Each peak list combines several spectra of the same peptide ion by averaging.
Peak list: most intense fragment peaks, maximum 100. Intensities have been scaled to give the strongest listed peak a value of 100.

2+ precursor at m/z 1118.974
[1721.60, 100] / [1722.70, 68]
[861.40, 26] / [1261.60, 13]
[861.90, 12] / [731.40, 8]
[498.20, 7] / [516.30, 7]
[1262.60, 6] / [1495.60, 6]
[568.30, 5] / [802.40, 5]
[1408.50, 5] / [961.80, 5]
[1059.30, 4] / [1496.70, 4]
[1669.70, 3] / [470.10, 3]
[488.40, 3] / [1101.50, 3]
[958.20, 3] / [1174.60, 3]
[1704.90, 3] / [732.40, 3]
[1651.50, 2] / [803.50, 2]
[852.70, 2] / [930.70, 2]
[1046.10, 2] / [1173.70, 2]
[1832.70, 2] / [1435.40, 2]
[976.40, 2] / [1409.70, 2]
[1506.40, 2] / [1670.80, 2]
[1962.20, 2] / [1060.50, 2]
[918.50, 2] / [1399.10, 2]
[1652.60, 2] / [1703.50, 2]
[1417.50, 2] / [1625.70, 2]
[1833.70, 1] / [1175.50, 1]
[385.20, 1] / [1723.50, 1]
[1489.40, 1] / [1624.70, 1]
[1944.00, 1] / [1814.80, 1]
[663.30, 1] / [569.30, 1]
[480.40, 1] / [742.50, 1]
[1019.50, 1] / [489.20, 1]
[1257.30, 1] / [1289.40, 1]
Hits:
  AEDSIPESFSDEQAYYEEK [0.99]
Chemical formula: C97H137N21O40 | Calculated mass: 2235.9332 Da | Share of listed intensity explained: 79%
Fragment assignments: [(385.20, "b4-H2O"), (488.40, "a5"), (498.20, "b5-H2O"), (516.30, "b5"), (568.30, "y4"), (569.30, "y4 M+1"), (731.40, "y5"), (732.40, "y5 M+1"), (802.40, "y6"), (803.50, "y6 M+1"), (861.40, "y14++"), (1174.60, "y9"), (1175.50, "y9 M+1"), (1261.60, "y10"), (1262.60, "y10 M+1"), (1408.50, "y11"), (1409.70, "y11 M+1"), (1495.60, "y12"), (1496.70, "y12 M+1"), (1669.70, "b15"), (1670.80, "b15 M+1"), (1721.60, "y14"), (1722.70, "y14 M+1"), (1814.80, "b16-H2O"), (1832.70, "b16"), (1833.70, "b16 M+1")]

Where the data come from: Organism(s): Schizosaccharomyces pombe. Peptides were fragmented with CID. Fragments were measured at unit resolution, so match them within 0.5 m/z.